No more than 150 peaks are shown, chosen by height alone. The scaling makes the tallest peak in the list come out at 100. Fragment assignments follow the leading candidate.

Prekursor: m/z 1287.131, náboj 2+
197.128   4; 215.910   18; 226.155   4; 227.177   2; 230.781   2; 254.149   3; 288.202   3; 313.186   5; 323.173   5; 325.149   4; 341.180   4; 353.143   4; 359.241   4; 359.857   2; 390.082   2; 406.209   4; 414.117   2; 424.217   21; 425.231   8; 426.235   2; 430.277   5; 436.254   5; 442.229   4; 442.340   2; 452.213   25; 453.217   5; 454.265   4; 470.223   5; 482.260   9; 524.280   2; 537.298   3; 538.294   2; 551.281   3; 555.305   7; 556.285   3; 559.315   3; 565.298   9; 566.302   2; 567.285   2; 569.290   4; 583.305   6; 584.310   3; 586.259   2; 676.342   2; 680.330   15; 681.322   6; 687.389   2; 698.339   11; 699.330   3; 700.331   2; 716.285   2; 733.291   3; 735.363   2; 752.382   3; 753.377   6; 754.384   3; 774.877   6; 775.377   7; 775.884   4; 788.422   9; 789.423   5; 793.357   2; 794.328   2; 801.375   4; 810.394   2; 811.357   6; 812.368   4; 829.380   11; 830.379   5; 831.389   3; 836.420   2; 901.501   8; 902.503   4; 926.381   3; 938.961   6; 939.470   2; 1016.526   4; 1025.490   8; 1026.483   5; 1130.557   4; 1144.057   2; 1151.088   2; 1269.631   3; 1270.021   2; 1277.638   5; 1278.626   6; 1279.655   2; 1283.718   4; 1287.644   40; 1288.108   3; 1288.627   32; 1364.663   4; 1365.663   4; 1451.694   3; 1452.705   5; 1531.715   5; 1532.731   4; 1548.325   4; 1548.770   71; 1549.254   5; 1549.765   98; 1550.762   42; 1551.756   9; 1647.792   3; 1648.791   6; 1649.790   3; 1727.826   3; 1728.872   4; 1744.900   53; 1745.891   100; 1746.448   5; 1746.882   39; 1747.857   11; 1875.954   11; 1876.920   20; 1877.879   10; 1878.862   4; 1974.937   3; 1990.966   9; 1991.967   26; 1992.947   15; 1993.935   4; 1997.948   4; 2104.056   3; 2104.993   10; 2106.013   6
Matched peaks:
y2: 288.202
y3: 359.241
y4: 430.277
y5: 559.315
y6: 687.389
y7: 788.422
y8: 901.501
y9: 1016.526
y10: 1130.557
y11: 1277.638
y12: 1364.663
y13: 1451.694
y14: 1548.770
y14²⁺: 774.877
y16: 1744.900
y17: 1875.954
y18: 1990.966
y19: 2104.056
b5: 470.223
b6: 583.305
b7: 698.339
b8: 829.380
b10: 1025.490
y14-NH3: 1531.715
y16-NH3: 1727.826
b4-H2O: 353.143
b5-H2O: 452.213
b6-H2O: 565.298
b7-H2O: 680.330
b8-H2O: 811.357
b19-NH3: 1997.948
a5: 442.229
a8: 801.375
parent-NH3²⁺: 1278.626
int GPV: 254.149
int SGPV: 341.180
b5-H2O+i: 453.217
b6-H2O+i: 566.302
b6+i: 584.310
y14²⁺+i: 775.377
y14²⁺+2i: 775.884
y7+i: 789.423
b8+i: 830.379
b8+2i: 831.389
y8+i: 902.503
y12+i: 1365.663
y14-NH3+i: 1532.731
y14+i: 1549.765
y14+2i: 1550.762
y14+3i: 1551.756
y16+i: 1745.891
y16+2i: 1746.882
Sequence: ESGPVLDMPVPSSFNDITQEAALR (0.99)
Theoretical neutral mass: 2572.2479 Da; Share of listed intensity explained: 61%; Backbone bonds with an ion: 17 of 23; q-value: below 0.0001; Protein's organism: Mus musculus; Precursor neutral mass: 2572.247 Da; Order taken from the database: E1-V5, P9-V10, L23-R24

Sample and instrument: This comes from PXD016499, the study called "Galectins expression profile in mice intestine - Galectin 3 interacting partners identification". The sample originates from Mus musculus. The study asks whether glycolipid- and galectin-driven (GL-Lect) endocytosis operates in mouse intestinal enterocytes. Galectins in jejunum enterocyte lysates were enriched with lactose beads and identified by MS. His-tagged galectin-3 bound to jejunum (versus PBS alone) was pulled down with Ni-NTA to identify its binding partners. Recorded for this sample: strain: C57BL/6; material: jejunum enterocytes. Cleaved with trypsin. Fragmentation mode: HCD.